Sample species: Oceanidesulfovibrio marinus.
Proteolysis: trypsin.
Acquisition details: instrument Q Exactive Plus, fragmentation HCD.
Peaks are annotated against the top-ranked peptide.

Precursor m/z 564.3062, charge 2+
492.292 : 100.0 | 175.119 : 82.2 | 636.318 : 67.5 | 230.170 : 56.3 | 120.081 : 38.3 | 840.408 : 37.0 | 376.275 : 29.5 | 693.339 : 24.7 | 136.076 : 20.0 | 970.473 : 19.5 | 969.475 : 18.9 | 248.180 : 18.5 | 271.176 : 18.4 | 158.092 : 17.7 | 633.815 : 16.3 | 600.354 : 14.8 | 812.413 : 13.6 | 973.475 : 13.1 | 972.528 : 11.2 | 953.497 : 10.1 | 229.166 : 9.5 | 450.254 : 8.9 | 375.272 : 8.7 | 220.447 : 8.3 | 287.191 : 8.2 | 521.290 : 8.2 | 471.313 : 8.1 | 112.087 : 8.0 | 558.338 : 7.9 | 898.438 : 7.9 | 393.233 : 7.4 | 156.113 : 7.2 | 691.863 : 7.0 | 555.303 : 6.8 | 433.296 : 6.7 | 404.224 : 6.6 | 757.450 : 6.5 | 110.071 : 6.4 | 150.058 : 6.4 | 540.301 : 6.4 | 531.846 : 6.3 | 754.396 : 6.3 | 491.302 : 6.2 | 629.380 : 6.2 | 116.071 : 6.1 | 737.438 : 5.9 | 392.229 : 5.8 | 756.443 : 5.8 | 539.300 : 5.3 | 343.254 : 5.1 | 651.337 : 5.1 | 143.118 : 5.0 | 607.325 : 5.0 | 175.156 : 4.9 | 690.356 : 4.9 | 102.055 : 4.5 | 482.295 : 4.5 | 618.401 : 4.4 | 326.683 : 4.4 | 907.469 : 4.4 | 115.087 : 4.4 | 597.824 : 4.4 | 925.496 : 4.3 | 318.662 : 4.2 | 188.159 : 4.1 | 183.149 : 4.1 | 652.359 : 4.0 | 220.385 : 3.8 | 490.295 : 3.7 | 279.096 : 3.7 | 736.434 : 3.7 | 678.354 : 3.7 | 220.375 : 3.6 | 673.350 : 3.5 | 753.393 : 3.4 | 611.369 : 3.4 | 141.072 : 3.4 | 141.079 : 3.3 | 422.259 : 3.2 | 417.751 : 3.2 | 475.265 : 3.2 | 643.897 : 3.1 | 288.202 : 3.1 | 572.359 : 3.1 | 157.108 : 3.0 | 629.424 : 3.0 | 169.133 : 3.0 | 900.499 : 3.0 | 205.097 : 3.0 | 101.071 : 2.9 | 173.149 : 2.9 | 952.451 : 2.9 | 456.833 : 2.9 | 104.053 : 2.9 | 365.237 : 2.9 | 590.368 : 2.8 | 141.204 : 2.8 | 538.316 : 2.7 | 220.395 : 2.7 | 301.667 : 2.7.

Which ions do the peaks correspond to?
175.119 is y1 | 288.202 is y2 | 492.292 is y4 | 678.354 is y6 | 287.191 is b1 | 450.254 is b2 | 521.290 is b3 | 636.318 is b4 | 693.339 is b5 | 840.408 is b6 | 953.497 is b7 | 157.108 is y1-H2O | 158.092 is y1-NH3 | 271.176 is y2-NH3 | 475.265 is y4-NH3 | 422.259 is a2 | 812.413 is a6 | 925.496 is a7 | 555.303 is precursor-H2O++ | 205.097 is int(GF) | 112.087 is imm R-NH3 | 120.081 is imm F | 136.076 is imm Y | 230.170 is whole tag

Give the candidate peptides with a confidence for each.
[TMT6plex]-GYADGFLR 99%

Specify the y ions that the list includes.
y1, y2, y4 and y6.

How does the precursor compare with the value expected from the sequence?
The theoretical value, m/z 564.3060, yields a relative error of +0.4 ppm.